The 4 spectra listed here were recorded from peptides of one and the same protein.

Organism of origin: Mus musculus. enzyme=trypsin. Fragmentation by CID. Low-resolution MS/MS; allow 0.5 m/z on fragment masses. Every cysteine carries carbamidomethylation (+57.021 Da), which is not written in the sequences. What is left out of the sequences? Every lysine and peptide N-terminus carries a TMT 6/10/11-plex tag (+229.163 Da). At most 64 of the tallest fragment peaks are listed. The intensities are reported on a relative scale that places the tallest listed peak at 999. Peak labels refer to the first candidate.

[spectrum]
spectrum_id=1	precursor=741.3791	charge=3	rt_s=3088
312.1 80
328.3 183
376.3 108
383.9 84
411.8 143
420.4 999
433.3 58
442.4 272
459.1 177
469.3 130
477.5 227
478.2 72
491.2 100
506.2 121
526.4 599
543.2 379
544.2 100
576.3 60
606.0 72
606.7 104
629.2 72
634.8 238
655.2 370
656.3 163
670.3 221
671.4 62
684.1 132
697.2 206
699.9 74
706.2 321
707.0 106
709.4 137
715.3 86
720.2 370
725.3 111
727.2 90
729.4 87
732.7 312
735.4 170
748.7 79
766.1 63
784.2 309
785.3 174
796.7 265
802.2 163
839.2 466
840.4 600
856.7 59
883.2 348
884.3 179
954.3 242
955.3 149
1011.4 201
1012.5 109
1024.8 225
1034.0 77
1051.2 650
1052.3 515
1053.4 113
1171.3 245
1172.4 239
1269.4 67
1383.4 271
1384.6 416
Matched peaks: 312.1 -> y(2), 459.1 -> y(3), 477.5 -> y(8)(2+) or b(8)(2+), 506.2 -> b(9)(2+), 526.4 -> y(9)(2+), 543.2 -> b(3), 544.2 -> b(3)+i, 606.0 -> y(10)(2+), 634.8 -> y(11)(2+) or b(11)(2+), 655.2 -> y(5), 656.3 -> y(5)+i, 670.3 -> y(12)(2+), 720.2 -> y(13)(2+), 727.2 -> b(5), 735.4 -> parent-H2O(3+), 748.7 -> y(14)(2+), 766.1 -> b(6)-H2O, 784.2 -> b(6) or b(14)(2+), 839.2 -> y(7), 840.4 -> y(16)(2+), 883.2 -> b(7), 884.3 -> b(7)+i, 954.3 -> y(8) or b(8), 1011.4 -> b(9), 1012.5 -> b(9)+i, 1024.8 -> b(18)(2+), 1051.2 -> y(9), 1052.3 -> y(9)+i, 1171.3 -> b(10), 1383.4 -> b(12)
Ranked matches:
- AIEPSGVAGCPDPSPVFHR 99%

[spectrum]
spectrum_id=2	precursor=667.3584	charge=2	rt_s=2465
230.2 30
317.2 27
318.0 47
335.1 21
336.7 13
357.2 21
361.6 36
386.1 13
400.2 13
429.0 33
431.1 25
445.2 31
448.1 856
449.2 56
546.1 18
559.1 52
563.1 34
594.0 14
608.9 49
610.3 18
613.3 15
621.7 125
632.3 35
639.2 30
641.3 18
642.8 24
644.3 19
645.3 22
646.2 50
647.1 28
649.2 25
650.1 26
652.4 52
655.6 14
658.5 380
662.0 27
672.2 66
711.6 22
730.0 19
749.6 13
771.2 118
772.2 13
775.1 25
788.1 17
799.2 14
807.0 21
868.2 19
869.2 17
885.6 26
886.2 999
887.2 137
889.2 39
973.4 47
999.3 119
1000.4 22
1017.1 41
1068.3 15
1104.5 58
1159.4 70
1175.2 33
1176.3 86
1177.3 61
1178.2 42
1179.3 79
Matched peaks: 448.1 -> y(3), 449.2 -> y(3)+i, 559.1 -> b(3), 563.1 -> y(4), 658.5 -> parent-H2O(2+), 662.0 -> y(5), 672.2 -> b(4), 771.2 -> b(5), 772.2 -> b(5)+i, 775.1 -> y(6), 886.2 -> b(6), 887.2 -> b(6)+i, 889.2 -> y(7), 999.3 -> b(7), 1000.4 -> b(7)+i, 1159.4 -> b(8)
Ranked matches:
- SQNLVDICR 99%

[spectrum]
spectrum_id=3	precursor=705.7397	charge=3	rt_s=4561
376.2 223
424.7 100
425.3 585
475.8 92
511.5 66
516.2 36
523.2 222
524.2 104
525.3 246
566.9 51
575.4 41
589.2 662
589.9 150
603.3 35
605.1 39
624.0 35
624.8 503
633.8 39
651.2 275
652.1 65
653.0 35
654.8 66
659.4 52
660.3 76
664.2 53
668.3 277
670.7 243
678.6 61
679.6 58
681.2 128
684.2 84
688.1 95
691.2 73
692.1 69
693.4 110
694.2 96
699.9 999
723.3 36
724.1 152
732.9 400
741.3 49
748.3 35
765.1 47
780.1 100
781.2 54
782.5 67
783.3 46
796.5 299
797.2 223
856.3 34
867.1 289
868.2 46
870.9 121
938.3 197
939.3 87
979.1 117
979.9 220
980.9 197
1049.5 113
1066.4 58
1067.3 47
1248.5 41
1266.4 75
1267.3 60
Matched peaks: 376.2 -> y(1), 425.3 -> b(3)(2+), 475.8 -> b(4)(2+), 523.2 -> y(2), 524.2 -> y(2)+i, 525.3 -> b(5)(2+) or y(7)-NH3(2+), 589.2 -> b(6)(2+), 624.8 -> b(7)(2+), 633.8 -> y(9)(2+), 651.2 -> y(3), 652.1 -> y(3)+i, 668.3 -> b(8)(2+), 691.2 -> y(10)(2+), 699.9 -> parent-H2O(3+), 732.9 -> b(9)(2+), 780.1 -> y(4), 781.2 -> y(4)+i, 797.2 -> b(10)(2+), 867.1 -> y(5), 868.2 -> y(5)+i, 870.9 -> b(11)(2+), 938.3 -> y(6), 939.3 -> y(6)+i, 1049.5 -> b(5), 1066.4 -> y(7), 1067.3 -> y(7)+i, 1248.5 -> b(7)
Ranked matches:
- KFDTVQASEQFK 99%

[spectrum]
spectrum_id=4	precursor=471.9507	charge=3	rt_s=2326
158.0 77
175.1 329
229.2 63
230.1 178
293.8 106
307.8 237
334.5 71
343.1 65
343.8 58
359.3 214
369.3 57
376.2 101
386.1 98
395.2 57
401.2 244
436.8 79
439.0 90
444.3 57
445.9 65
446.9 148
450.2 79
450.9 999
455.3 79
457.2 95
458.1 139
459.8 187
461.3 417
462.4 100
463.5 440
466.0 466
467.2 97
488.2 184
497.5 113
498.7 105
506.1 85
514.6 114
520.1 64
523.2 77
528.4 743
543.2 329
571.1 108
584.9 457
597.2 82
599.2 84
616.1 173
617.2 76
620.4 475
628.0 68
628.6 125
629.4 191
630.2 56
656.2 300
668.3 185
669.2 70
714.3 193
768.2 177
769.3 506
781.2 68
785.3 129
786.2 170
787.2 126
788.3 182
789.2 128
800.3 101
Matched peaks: 158.0 -> y(1)-NH3, 175.1 -> y(1), 229.2 -> y(2)-NH3, 307.8 -> b(3)(2+), 343.1 -> b(4)(2+), 359.3 -> y(3), 386.1 -> b(1), 401.2 -> y(7)(2+), 457.2 -> a(2), 463.5 -> b(6)(2+), 466.0 -> parent-H2O(3+), 488.2 -> y(4), 514.6 -> y(9)(2+), 528.4 -> b(7)(2+), 584.9 -> b(8)(2+), 616.1 -> y(5), 617.2 -> y(5)+i, 620.4 -> b(9)(2+), 668.3 -> b(4)-NH3, 669.2 -> b(4)-NH3+i, 800.3 -> y(7)
Ranked matches:
- RVEALQELAR 99%

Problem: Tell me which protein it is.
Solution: tRNA (carboxymethyluridine(34)-5-O)-methyltransferase ALKBH8 (Alkbh8, Q80Y20).

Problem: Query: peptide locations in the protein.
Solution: KFDTVQASEQFK (298-309), SQNLVDICR (435-443), RVEALQELAR (482-491), AIEPSGVAGCPDPSPVFHR (607-625).

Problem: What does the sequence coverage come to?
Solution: 8% coverage, from 50 of 664 residues.